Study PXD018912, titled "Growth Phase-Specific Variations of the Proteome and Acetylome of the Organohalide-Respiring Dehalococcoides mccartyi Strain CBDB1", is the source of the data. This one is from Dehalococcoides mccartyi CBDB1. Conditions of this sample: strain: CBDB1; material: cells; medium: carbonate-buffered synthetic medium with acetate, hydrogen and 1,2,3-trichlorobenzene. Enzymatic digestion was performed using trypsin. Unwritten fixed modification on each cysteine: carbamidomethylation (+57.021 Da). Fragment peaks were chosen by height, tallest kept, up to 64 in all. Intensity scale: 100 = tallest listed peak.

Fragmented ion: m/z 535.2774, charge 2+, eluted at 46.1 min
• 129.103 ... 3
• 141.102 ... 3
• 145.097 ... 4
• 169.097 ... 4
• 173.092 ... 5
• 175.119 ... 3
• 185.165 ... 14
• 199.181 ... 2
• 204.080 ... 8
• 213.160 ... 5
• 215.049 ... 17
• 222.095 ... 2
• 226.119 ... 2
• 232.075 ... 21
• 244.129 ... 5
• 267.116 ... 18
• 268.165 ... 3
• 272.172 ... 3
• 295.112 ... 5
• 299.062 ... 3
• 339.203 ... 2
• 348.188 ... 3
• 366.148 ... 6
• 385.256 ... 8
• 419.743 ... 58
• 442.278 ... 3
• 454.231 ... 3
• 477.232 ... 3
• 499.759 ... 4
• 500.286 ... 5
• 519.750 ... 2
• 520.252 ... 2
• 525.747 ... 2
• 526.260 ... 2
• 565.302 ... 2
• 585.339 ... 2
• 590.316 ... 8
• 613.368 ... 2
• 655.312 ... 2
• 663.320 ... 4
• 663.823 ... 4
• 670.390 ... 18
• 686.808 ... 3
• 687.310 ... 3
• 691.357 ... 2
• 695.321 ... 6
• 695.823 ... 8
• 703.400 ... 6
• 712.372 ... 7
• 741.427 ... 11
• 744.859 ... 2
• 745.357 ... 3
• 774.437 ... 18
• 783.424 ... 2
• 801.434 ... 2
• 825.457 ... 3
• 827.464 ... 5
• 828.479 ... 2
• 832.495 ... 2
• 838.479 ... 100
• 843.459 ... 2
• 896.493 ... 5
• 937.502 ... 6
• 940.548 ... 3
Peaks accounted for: y1 +R 175.119; y2 +P 272.172; y3 +I 385.256; y4 +D 500.286; y5 +L 613.368; y6 +G 670.390; y7 +A 741.427; y8 +P 838.479; y8²⁺ 419.743; y9²⁺ +C 499.759; b2 +AC 232.075; a2 204.080; internal-PA-CO 141.102; internal-PA 169.097; internal-PAG 226.119; internal-PAGL 339.203; internal-PAGLD 454.231
Best hit: ACPAGLDIPR
Confidence: near certain, 99%
Alternative assignments: nothing close
PTMs: only the fixed ones; Chemical formula: C45H76N14O14S; Theoretical neutral mass: 1068.5386 Da; Error: +1.5 ppm; Backbone bonds with an ion: 9 of 9; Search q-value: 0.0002; Taxon: Dehalococcoides mccartyi; Observed mass: 1068.540 Da; Residues whose order the peaks leave open: none